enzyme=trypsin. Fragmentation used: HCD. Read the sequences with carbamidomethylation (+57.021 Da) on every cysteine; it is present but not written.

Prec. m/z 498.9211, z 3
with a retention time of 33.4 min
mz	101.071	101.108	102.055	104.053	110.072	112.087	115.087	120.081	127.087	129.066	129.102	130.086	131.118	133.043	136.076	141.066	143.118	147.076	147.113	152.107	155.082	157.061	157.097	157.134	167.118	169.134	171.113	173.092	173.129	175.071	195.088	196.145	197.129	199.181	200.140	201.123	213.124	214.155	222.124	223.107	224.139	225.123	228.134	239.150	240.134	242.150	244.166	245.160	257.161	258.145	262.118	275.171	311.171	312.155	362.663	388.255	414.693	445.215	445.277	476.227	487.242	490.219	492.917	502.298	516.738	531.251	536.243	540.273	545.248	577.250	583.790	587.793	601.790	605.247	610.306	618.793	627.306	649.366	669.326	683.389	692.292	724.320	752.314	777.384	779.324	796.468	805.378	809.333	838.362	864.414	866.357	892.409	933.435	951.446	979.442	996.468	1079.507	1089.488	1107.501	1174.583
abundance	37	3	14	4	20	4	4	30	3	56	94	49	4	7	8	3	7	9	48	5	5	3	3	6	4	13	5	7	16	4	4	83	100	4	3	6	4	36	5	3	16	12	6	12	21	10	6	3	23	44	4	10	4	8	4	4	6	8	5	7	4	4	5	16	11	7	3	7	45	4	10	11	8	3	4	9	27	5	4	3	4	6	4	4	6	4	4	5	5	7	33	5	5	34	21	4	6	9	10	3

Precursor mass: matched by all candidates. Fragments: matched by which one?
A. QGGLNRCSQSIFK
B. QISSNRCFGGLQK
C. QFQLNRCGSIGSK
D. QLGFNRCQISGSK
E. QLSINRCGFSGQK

Pick B, QISSNRCFGGLQK.

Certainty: 99%
Peak assignments:
- 129.10: y1-H2O+
- 130.09: y1-NH3+
- 147.11: y1+
- 545.25: b10-H2O++
- 258.15: y2-NH3+
- 101.07: a1+
- 214.16: a2+
- 120.08: imm(F)
- 627.31: y11++
- 257.16: y2-H2O+
- 224.14: b2-H2O+
- 502.30: y5+
- 225.12: b2-NH3+
- 516.74: b9-H2O++
- 242.15: b2+
- 275.17: y2+
- 583.79: y10++
- 1107.50: b10+
- 1089.49: b10-H2O+
- 618.79: y11-NH3++
- 445.22: int(SSNR)
- 601.79: b11-H2O++
- 312.16: b3-NH3+
- 133.04: imm(C(cam))
- 540.27: y9++
- 228.13: int(GGL)
- 1079.51: a10+
- 414.69: b7-H2O++
- 445.28: y4+
- 649.37: y6+
- 492.92: precursor-H2O+++
- 669.33: b6-NH3+
- 262.12: int(FGG)
- 388.26: y3+
- 112.09: imm(R-NH3)
- 311.17: b3-H2O+
- 101.11: imm(K)